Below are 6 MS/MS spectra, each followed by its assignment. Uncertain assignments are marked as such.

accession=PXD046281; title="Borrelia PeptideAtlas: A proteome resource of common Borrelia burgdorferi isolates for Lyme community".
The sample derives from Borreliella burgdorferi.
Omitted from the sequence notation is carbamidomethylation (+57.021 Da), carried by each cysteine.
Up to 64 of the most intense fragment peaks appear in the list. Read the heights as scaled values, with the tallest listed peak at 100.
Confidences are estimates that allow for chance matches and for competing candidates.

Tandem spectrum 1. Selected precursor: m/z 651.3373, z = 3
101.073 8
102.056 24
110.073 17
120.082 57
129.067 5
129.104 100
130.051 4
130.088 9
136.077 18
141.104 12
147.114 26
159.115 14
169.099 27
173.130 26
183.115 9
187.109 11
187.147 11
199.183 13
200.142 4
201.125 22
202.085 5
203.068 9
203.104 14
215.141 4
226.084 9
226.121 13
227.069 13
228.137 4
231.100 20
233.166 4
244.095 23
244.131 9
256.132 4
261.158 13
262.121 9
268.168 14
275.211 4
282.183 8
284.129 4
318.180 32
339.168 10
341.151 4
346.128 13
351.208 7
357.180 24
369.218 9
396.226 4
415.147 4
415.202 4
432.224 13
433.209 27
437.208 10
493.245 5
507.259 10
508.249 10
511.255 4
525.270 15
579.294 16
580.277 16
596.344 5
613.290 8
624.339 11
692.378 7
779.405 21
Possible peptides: unidentified

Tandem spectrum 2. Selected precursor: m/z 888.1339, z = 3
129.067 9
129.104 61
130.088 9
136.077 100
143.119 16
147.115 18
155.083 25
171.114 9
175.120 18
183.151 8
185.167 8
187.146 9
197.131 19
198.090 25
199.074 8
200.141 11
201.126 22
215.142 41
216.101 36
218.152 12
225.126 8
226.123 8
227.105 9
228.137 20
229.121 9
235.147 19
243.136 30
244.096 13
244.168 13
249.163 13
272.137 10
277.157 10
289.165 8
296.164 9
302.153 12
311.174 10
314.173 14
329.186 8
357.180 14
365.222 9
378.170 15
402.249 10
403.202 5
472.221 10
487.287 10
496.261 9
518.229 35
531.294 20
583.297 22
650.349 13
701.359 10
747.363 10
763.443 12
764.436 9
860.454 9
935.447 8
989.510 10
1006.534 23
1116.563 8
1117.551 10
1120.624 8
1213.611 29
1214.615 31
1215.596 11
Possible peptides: no confident match

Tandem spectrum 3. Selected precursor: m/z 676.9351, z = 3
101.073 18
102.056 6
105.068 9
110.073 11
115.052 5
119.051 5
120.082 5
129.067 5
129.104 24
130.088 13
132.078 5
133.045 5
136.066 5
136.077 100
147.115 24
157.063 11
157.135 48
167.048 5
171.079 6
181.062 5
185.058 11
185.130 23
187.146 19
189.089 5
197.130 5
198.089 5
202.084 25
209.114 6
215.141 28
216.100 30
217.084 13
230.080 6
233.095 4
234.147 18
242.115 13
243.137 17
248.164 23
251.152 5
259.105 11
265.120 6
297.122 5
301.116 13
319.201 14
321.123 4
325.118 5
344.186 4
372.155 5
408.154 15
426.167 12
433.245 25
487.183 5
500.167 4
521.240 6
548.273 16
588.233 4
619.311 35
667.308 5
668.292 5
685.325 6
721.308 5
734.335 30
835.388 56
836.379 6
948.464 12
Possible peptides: not identified

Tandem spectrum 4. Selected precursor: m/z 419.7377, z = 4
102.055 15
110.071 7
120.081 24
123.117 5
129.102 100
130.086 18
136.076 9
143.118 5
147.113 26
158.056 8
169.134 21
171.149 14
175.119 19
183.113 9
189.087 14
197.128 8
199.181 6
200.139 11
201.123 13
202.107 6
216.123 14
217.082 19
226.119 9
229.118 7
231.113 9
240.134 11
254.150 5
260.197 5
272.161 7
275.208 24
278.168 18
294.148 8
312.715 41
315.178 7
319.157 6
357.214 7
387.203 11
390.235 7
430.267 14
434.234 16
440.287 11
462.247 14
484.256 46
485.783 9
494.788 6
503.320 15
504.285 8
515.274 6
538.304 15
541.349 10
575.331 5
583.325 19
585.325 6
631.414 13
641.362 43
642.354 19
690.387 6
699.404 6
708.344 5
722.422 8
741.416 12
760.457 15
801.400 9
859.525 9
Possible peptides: unassigned

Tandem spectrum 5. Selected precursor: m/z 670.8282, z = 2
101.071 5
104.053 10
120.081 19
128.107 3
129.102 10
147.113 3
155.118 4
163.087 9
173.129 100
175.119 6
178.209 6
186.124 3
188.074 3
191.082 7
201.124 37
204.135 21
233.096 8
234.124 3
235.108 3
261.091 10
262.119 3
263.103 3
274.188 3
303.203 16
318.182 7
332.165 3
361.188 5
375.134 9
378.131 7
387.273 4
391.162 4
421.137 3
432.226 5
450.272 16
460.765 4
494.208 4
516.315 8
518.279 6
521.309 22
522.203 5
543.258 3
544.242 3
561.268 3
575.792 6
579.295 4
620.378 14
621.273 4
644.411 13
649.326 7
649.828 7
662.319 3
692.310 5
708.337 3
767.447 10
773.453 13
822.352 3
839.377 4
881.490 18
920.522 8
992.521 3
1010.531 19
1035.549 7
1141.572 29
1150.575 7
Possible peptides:
#1 (ac)-FDDFEKEIVR via the M+1 peak - 90%
Molecular formula: C61H90N14O20
Order taken from the database: none
Matched peaks: 120.081 (immonium F), 175.119 (y1), 274.188 (y2), 387.273 (y3), 460.765 (y7++), 516.315 (y4), 518.279 (y8++), 575.792 (y9++), 644.411 (y5), 773.453 (y6), 920.522 (y7), 1035.549 (y8), 1150.575 (y9)

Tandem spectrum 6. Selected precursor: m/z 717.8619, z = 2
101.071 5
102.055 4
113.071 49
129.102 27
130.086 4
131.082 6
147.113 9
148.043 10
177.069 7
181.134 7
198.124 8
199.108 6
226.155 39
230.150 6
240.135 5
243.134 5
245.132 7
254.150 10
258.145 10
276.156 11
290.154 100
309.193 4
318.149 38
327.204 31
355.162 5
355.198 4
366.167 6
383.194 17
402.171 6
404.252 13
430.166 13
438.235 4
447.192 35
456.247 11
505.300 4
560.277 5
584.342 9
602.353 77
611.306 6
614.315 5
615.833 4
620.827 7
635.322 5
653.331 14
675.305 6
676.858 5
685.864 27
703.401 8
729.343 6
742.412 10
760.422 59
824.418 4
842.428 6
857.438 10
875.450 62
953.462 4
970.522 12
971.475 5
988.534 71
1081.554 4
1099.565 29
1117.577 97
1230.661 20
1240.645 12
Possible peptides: none found